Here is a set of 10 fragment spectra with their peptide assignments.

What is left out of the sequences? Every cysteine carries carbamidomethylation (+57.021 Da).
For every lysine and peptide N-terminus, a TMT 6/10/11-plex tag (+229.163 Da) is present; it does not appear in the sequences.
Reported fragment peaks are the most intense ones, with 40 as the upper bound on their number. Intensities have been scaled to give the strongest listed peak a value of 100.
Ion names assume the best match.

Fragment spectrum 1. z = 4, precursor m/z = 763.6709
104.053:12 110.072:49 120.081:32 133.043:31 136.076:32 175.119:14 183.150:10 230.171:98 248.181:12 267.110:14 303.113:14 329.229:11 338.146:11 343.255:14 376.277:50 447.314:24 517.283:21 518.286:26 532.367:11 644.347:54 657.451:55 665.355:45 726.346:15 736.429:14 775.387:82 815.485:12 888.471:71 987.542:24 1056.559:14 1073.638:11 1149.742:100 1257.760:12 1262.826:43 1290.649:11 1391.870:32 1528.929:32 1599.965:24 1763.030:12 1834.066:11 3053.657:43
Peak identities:
y1: 376.277
y3: 532.367
y6: 1149.742
y7: 1262.826
y8: 1391.870
y9: 1528.929
y10: 1599.965
y11: 1763.030
y12: 1834.066
b1: 343.255
b4: 644.347
b5: 775.387
b6: 888.471
b7: 987.542
HE internal: 267.110
CAA internal: 303.113
AHE internal: 338.146
imm. M: 104.053
imm. H: 110.072
imm. C(cam): 133.043
imm. Y: 136.076
cleaved tag: 230.171
Sequence: IEGDMIVCAAYAHELPKYGVK (0.99)

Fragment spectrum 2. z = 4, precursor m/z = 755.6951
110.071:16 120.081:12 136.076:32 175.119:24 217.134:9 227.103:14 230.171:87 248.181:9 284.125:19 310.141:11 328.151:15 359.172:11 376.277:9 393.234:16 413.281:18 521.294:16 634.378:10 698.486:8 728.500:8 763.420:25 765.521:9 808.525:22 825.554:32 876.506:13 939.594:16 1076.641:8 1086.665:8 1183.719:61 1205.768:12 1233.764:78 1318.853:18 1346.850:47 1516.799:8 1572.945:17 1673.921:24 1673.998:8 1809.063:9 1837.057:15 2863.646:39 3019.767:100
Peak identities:
y1: 175.119
y4: 728.500
y5: 825.554
y5 2+: 413.281
y6: 939.594
y7: 1086.665
y8: 1183.719
y12: 1673.921
b1: 393.234
b2: 521.294
b3: 634.378
b4: 763.420
b5: 876.506
b6: 1233.764
b7: 1346.850
b9: 1572.945
b10: 1673.998
b11: 1837.057
y5-NH3: 808.525
a6: 1205.768
a7: 1318.853
a11: 1809.063
parent: 3019.767
PE internal: 227.103
PET-H2O internal: 310.141
PET internal: 328.151
PFN internal: 359.172
imm. F: 120.081
imm. Y: 136.076
cleaved tag: 230.171
Sequence: YQLEIKIPETYPFNPPKVR (0.99)

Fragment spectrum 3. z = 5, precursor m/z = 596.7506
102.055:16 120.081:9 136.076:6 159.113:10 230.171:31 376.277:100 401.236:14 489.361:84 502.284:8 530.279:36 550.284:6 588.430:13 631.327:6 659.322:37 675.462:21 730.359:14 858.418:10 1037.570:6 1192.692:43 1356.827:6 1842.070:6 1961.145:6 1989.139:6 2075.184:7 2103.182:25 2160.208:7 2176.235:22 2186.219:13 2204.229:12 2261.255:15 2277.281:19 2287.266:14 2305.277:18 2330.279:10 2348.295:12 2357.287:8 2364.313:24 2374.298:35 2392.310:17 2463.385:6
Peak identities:
y1: 376.277
y2: 489.361
y3: 588.430
y4: 675.462
b2: 401.236
b3: 530.279
b4: 659.322
b5: 730.359
b6: 858.418
b12: 1842.070
b13: 1989.139
b14: 2103.182
b15: 2204.229
b16: 2305.277
b17: 2392.310
b15-H2O: 2186.219
b16-H2O: 2287.266
b17-H2O: 2374.298
a3: 502.284
a4: 631.327
a13: 1961.145
a14: 2075.184
a15: 2176.235
a16: 2277.281
a17: 2364.313
imm. E: 102.055
imm. F: 120.081
cleaved tag: 230.171
Sequence: GNEEAQIFRPLKFNTTSVIK (0.99)

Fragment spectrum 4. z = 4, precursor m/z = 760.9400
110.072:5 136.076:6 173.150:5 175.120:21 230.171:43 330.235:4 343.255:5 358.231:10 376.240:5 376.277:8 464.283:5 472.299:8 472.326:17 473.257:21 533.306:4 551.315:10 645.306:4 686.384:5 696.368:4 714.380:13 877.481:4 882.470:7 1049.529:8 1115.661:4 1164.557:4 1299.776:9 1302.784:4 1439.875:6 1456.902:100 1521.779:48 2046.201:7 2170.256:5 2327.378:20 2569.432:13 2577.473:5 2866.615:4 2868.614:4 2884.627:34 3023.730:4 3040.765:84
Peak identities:
y1: 175.120
y4: 472.326
y14: 2046.201
y16 2+: 1115.661
y17: 2327.378
y19: 2577.473
b2: 464.283
b3: 551.315
b4: 714.380
b6: 882.470
b17: 2569.432
b20: 2866.615
b3-H2O: 533.306
b4-H2O: 696.368
a4: 686.384
parent: 3040.765
imm. H: 110.072
imm. Y: 136.076
cleaved tag: 230.171
Sequence: PHSYPALSAEQKKELSDIALR (0.90)

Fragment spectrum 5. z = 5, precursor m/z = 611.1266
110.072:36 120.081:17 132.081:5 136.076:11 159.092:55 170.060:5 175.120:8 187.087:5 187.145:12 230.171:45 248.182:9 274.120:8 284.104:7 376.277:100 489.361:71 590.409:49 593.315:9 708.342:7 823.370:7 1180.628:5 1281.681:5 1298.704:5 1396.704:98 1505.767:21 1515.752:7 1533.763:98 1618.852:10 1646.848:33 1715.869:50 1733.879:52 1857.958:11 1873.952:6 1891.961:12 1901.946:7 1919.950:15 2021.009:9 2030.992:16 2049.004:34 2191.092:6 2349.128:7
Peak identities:
y1: 376.277
y2: 489.361
y3: 590.409
b3: 593.315
b4: 708.342
b5: 823.370
b6: 1180.628
b7: 1281.681
b8: 1396.704
b9: 1533.763
b10: 1646.848
b11: 1733.879
b12: 1919.950
b13: 2049.004
b15: 2349.128
b9-H2O: 1515.752
b11-H2O: 1715.869
b12-H2O: 1901.946
b13-H2O: 2030.992
a9: 1505.767
a10: 1618.852
a12: 1891.961
a13: 2021.009
SW internal: 274.120
imm. H: 110.072
imm. F: 120.081
imm. W: 159.092
cleaved tag: 230.171
Sequence: FTDDDKTDHLSWEWNLTIK (0.99)

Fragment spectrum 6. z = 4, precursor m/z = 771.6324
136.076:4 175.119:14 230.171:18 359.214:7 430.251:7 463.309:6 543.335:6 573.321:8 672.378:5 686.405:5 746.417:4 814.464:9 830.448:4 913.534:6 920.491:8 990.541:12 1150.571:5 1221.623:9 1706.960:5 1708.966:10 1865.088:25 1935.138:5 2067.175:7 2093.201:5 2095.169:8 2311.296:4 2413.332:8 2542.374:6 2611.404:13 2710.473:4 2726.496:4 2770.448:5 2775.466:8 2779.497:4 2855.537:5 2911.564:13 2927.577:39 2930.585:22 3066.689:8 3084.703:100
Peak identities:
y2: 463.309
y7: 920.491
y9: 1150.571
b3: 573.321
b4: 686.405
b5: 814.464
b6: 913.534
cleaved tag: 230.171
Sequence: QSQIQVFEDGADTTSPETPDSSASK (0.90)

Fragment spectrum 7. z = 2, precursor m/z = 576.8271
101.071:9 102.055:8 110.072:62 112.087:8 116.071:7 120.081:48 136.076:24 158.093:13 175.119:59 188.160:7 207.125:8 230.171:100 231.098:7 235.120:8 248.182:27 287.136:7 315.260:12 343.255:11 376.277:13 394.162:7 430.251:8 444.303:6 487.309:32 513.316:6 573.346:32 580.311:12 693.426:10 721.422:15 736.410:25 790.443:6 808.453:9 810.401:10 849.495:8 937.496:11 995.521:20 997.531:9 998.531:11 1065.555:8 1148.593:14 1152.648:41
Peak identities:
y1: 175.119
y4: 580.311
y6: 810.401
b1: 343.255
b2: 444.303
b3: 573.346
b4: 736.410
b5: 849.495
y1-NH3: 158.093
y2-NH3: 287.136
a1: 315.260
parent: 1152.648
TEY internal: 394.162
imm. E: 102.055
imm. R-NH3: 112.087
imm. Y: 136.076
cleaved tag: 230.171
Sequence: ITEYLER (0.99)

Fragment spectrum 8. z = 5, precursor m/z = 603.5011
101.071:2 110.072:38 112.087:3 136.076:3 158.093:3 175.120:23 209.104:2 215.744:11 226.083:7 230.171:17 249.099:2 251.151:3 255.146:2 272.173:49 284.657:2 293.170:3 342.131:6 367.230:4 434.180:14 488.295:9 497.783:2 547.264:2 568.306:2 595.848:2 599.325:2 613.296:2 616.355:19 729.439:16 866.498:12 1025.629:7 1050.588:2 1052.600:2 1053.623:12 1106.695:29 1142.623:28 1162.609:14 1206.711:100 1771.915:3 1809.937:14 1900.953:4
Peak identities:
y1: 175.120
y2: 272.173
y5: 613.296
b1: 367.230
b3: 568.306
b3 2+: 284.657
b5: 1053.623
y1-NH3: 158.093
y2-NH3: 255.146
a5: 1025.629
PED internal: 342.131
imm. Q: 101.071
imm. H: 110.072
imm. R-NH3: 112.087
cleaved tag: 230.171
Sequence: HSNQKPSETSTDEHQHVPEDPR (0.90)

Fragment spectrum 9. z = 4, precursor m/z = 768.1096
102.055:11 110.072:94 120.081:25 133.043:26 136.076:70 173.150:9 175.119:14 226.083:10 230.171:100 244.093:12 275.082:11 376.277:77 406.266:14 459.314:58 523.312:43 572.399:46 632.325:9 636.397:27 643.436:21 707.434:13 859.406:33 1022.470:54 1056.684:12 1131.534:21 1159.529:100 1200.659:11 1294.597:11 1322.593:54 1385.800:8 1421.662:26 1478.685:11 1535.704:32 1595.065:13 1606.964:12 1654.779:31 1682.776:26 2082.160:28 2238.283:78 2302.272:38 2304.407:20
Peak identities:
y1: 376.277
y2: 523.312
y3: 636.397
y4: 707.434
b5: 859.406
b6: 1022.470
b7: 1159.529
b8: 1322.593
b9: 1421.662
b10: 1478.685
b11: 1535.704
b12: 1682.776
y2-CH4SO: 459.314
y3-CH4SO: 572.399
y4-CH4SO: 643.436
a7: 1131.534
a8: 1294.597
a12: 1654.779
NE-H2O internal: 226.083
NE internal: 244.093
CN internal: 275.082
imm. E: 102.055
imm. H: 110.072
imm. F: 120.081
imm. C(cam): 133.043
imm. Y: 136.076
cleaved tag: 230.171
Sequence: YYSSEYHYVGGFYGGCNEALM(ox)K (0.99)

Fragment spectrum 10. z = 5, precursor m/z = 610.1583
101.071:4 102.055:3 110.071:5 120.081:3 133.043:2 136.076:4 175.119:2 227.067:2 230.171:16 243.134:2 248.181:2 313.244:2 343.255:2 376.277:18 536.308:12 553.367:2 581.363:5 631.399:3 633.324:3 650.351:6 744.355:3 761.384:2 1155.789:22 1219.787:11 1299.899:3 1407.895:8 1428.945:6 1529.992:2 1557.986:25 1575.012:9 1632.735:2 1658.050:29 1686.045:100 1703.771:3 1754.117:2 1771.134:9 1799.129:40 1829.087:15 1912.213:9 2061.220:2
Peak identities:
y1: 376.277
y2: 536.308
y3: 650.351
b1: 343.255
b5: 1299.899
b6: 1428.945
b7: 1557.986
b8: 1686.045
b9: 1799.129
b10: 1912.213
y3-NH3: 633.324
y4-NH3: 761.384
a7: 1529.992
a8: 1658.050
a9: 1771.134
LE internal: 243.134
imm. Q: 101.071
imm. E: 102.055
imm. C(cam): 133.043
cleaved tag: 230.171
Sequence: LKKLEEEQIILEDQNCK (0.99)

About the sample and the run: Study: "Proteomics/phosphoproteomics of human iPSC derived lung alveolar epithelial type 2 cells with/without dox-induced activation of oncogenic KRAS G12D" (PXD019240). Taxon: Homo sapiens. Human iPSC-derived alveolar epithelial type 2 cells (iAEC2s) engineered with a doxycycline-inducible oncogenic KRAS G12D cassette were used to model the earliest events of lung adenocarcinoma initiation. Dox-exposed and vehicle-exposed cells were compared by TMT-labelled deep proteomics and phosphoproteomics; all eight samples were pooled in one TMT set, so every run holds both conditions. Digestion protease: trypsin. The spectra were recorded on Q Exactive HF-X. Multiply charged fragments may be listed at their singly charged m/z, since the data were charge-deconvoluted.